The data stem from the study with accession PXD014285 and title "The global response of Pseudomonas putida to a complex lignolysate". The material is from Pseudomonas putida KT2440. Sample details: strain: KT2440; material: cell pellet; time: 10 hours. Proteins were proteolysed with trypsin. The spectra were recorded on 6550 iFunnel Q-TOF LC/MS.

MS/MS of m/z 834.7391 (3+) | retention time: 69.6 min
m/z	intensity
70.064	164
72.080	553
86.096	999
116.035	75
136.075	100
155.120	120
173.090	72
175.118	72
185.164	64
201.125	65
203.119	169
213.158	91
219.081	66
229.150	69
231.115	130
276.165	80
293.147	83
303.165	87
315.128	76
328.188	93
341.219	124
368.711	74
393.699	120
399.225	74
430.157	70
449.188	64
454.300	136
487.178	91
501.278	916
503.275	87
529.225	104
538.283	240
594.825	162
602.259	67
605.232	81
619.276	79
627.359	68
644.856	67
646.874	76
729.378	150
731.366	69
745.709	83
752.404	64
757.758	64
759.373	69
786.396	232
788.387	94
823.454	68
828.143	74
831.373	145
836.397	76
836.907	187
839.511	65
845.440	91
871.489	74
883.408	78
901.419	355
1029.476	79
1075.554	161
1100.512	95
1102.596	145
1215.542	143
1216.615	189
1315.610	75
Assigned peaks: {"immonium P": 70.064, "immonium V": 72.080, "immonium L/I": 86.096, "y1": 175.118, "internal VL-CO": 185.164, "a2": 203.119, "internal VL": 213.158, "internal MS": 219.081, "b2": 231.115, "y2": 276.165, "internal DAQ": 315.128, "internal LVD": 328.188, "y7^2+": 393.699, "internal LVDA": 399.225, "internal DAQD": 430.157, "b4": 449.188, "y4": 501.278, "y6": 729.378, "y7": 786.396, "b8-H2O": 831.373, "y8-H2O": 883.408, "y8": 901.419, "y9": 1029.476, "b10": 1075.554, "y10": 1100.512, "y11": 1215.542}
Assignment: VMSMVDSVLLLVDAQDGPMPQTR
Certainty: 90%
Modified residues: none
Calculated mass: 2501.2328 Da
Intensity explained: 59%
Bonds covered: 12 of 22
Protein: Large ribosomal subunit assembly factor BipA (typA, Q88CY5)
Protein positions: 88-110
Residues the ladder does not order: V1-M2, S3-M4, V5-L10, L11-V12, P18-M19, P20-Q21